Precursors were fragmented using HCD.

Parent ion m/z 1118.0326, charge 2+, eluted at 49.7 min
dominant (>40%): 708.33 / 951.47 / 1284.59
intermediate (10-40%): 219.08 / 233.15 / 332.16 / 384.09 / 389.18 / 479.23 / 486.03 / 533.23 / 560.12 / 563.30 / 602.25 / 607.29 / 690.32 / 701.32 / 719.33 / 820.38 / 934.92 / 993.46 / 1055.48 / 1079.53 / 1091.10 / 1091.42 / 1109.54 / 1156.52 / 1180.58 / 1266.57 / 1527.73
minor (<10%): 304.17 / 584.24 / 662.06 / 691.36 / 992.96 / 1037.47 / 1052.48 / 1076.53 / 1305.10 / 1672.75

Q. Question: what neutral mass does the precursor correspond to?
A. Taking the proton mass 1.00728 off the m/z and then multiplying by 2 gives 2234.051 Da.

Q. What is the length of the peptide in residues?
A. Length: 20 residues.

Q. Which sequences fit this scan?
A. M[Oxidation]ALFQTPSYTQPYQGSSVTL (almost certain, 99%)

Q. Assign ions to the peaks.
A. y2 at 233.15, y6 at 563.30, y7 at 691.36, y9 at 951.47, y10 at 1079.53, y11 at 1180.58, y14 at 1527.73, b2 at 219.08, b3 at 332.16, b4 at 479.23, b5 at 607.29, b6 at 708.33, b9 at 1055.48, b10 at 1156.52, b11 at 1284.59, b14 at 1672.75, b6-H2O at 690.32, b9-H2O at 1037.47, b11-H2O at 1266.57, a3 at 304.17, int(QPY) at 389.18, int(PYQGS) at 533.23